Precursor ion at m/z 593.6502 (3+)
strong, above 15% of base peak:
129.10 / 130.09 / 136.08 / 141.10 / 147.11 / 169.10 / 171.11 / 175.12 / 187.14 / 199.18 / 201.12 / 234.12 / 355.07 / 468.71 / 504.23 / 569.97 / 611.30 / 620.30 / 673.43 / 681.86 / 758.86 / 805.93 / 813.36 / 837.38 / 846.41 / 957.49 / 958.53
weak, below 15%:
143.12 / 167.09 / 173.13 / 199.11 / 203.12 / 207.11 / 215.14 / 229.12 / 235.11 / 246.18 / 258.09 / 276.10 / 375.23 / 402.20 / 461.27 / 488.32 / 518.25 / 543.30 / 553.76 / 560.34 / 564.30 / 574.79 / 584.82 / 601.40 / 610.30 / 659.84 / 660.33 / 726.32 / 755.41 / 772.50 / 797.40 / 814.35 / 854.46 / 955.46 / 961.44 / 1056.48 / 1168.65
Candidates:
1) APTFH(cam)HMQVLVNTVK (90%)
Modifications: carbamidomethylation on H5; Molecular formula: C80H127N23O21S; Bonds covered: 11 of 14; From protein: Vitellogenin (NEMVEDRAFT_v1g205229, A7S177); Residues: 642-656; Residues whose order the peaks leave open: H6-Q8, N12-T13
What each peak is: y1 at 147.11; y2 at 246.18; y4 at 461.27; y5 at 560.34; y6 at 673.43; y7 at 772.50; y10 at 1168.65; y10 2+ at 584.82; y11 2+ at 681.86; y12 2+ at 755.41; y13 2+ at 805.93; y14 2+ at 854.46; y14 3+ at 569.97; b2 at 169.10; b5 at 611.30; b8 2+ at 504.23; b9 2+ at 553.76; b10 2+ at 610.30; b11 2+ at 659.84; y1-H2O at 129.10; y1-NH3 at 130.09; a2 at 141.10

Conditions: The sample was obtained from Nematostella vectensis. Cleaved with trypsin. Mass spectrometer Q Exactive, fragmentation HCD.